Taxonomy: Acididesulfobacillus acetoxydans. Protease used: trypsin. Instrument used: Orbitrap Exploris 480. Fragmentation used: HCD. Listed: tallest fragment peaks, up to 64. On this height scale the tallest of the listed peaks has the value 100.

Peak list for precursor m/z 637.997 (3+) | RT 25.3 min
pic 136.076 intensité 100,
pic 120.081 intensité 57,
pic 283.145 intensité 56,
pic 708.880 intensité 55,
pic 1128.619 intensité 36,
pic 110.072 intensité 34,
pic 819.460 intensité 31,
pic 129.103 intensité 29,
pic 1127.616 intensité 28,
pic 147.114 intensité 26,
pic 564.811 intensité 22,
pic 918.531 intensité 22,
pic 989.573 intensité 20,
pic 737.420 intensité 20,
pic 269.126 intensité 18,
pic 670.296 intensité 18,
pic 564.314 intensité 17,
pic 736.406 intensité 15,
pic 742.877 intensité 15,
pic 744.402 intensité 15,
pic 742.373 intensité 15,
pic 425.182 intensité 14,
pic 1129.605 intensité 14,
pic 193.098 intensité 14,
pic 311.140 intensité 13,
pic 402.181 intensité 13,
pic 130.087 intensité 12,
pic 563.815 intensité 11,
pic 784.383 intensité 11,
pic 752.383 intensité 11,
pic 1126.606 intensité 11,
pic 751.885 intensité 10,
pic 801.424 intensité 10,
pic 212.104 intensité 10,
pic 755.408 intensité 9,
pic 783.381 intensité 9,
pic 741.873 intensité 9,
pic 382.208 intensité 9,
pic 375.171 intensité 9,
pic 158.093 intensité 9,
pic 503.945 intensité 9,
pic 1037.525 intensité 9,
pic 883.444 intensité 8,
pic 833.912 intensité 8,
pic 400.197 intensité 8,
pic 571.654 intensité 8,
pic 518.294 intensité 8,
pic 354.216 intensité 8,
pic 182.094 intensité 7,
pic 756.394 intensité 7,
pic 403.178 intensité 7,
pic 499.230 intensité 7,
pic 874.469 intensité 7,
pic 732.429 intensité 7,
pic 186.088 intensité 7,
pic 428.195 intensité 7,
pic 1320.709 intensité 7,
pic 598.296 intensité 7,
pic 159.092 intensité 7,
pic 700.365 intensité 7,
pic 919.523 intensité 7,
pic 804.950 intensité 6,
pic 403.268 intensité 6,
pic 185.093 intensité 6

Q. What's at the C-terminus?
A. Lysine, K.

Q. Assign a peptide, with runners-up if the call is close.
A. FYNAPSGWAVSTIDQKK
Probability: 0.99
Alternatives: none in contention

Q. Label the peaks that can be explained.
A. 147.11: y1+, 403.27: y3+, 518.29: y4+, 732.43: y6+, 819.46: y7+, 918.53: y8+, 989.57: y9+, 708.88: y13++, 744.40: y14++, 801.42: y15++, 311.14: b2+, 425.18: b3+, 883.44: b16++, 129.10: y1-H2O+, 130.09: y1-NH3+, 700.37: y13-NH3++, 283.15: a2+, 158.09: internal NA-CO, 185.09: internal PS, 186.09: internal NA, 402.18: internal SGWA, 428.20: internal PSGW, 499.23: internal PSGWA, 120.08: immonium F, 136.08: immonium Y, 159.09: immonium W

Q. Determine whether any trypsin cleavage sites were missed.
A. 1, on the C-terminal side of K16.